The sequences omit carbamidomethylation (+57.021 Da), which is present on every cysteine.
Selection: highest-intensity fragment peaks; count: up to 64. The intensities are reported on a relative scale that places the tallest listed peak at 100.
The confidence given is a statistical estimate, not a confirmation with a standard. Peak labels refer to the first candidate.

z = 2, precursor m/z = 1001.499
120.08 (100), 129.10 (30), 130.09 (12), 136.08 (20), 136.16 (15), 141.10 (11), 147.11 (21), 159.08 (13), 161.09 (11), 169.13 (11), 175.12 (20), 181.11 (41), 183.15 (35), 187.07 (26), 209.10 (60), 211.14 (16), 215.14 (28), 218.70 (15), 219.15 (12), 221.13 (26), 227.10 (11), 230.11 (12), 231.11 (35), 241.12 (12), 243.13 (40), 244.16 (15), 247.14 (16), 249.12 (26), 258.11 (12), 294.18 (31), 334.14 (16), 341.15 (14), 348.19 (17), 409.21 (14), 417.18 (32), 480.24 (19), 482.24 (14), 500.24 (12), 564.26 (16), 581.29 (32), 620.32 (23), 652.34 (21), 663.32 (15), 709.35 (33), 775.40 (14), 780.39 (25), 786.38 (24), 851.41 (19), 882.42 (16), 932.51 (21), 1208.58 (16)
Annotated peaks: y1 147.11, y2 294.18, y3 409.21, y4 480.24, y5 581.29, y6 652.34, y7 709.35, y8 780.39, y9 851.41, y13 1208.58, b2 187.07, b3 334.14, y1-H2O 129.10, y1-NH3 130.09, y5-NH3 564.26, y16-H2O++ 775.40, b4-H2O 417.18, b6-H2O 663.32, a2 159.08, internal FV-CO 219.15, internal FT-CO 221.13, internal ASA 230.11, internal FT-H2O 231.11, internal FV 247.14, internal FT 249.12, internal TFV 348.19, Imm-F 120.08
Best candidate: GEFTFVIASAQAAGATADFK (prob. 0.99)
Cleavages seen: 12 of 19
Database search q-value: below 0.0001
Source protein: Common pilus major fimbrillin subunit EcpA (PMI3002, B4F012)
Position in protein: 156-175
Organism: Proteus mirabilis
Neutral mass: 2000.983 Da

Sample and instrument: The study's record names Candida albicans and Proteus mirabilis HI4320. Sample conditions: strain: HI4320; medium: KBM cell culture medium; treatment: none (unconditioned medium); time: 5 h. Proteins were cut into peptides with trypsin. Tandem mass spectra were obtained on Q Exactive HF.